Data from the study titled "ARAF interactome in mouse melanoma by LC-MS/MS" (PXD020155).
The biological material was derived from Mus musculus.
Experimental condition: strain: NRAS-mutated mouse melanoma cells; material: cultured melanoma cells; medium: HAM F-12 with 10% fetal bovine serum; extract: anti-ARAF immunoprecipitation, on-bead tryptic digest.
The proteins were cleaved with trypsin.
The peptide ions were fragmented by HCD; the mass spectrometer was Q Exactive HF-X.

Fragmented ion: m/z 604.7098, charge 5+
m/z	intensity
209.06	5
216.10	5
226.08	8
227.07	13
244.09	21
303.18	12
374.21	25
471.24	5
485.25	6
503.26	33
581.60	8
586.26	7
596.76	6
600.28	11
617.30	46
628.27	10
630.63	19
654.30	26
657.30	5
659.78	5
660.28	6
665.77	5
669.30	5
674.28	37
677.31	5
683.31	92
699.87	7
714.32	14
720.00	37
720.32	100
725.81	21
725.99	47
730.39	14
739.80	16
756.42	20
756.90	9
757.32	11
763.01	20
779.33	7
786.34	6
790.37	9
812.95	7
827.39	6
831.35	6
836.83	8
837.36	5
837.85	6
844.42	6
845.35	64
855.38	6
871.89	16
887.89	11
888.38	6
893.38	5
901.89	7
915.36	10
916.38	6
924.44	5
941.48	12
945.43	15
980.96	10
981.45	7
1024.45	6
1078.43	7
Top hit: GRQEDAEEYLGFILNGLHEEMLSLKK (90%)
Monoisotopic mass: 3018.5121 Da
Mass error: +0.2 ppm
Matched intensity: 7%
Bonds covered: 8 of 25
From protein: Ubiquitin carboxyl-terminal hydrolase 10 (Usp10, P52479)
Protein positions: 513-538
Precursor neutral mass: 3018.513 Da
Residues the ladder does not order: G1-E4, E8-Y9, L10-F12, N15-K26
Assignments:
209.06	5	unassigned
216.10	5	unassigned
226.08	8	unassigned
227.07	13	unassigned
244.09	21	unassigned
303.18	12	unassigned
374.21	25	unassigned
471.24	5	b4
485.25	6	unassigned
503.26	33	unassigned
581.60	8	unassigned
586.26	7	b5
596.76	6	unassigned
600.28	11	unassigned
617.30	46	unassigned
628.27	10	unassigned
630.63	19	unassigned
654.30	26	unassigned
657.30	5	b6
659.78	5	unassigned
660.28	6	unassigned
665.77	5	unassigned
669.30	5	unassigned
674.28	37	unassigned
677.31	5	unassigned
683.31	92	unassigned
699.87	7	y12++
714.32	14	unassigned
720.00	37	unassigned
720.32	100	unassigned
725.81	21	unassigned
725.99	47	unassigned
730.39	14	unassigned
739.80	16	unassigned
756.42	20	y13++
756.90	9	unassigned
757.32	11	unassigned
763.01	20	unassigned
779.33	7	unassigned
786.34	6	b7
790.37	9	unassigned
812.95	7	y14++
827.39	6	unassigned
831.35	6	unassigned
836.83	8	unassigned
837.36	5	unassigned
837.85	6	unassigned
844.42	6	unassigned
845.35	64	unassigned
855.38	6	unassigned
871.89	16	unassigned
887.89	11	unassigned
888.38	6	unassigned
893.38	5	unassigned
901.89	7	unassigned
915.36	10	unassigned
916.38	6	unassigned
924.44	5	unassigned
941.48	12	unassigned
945.43	15	unassigned
980.96	10	unassigned
981.45	7	unassigned
1024.45	6	unassigned
1078.43	7	b9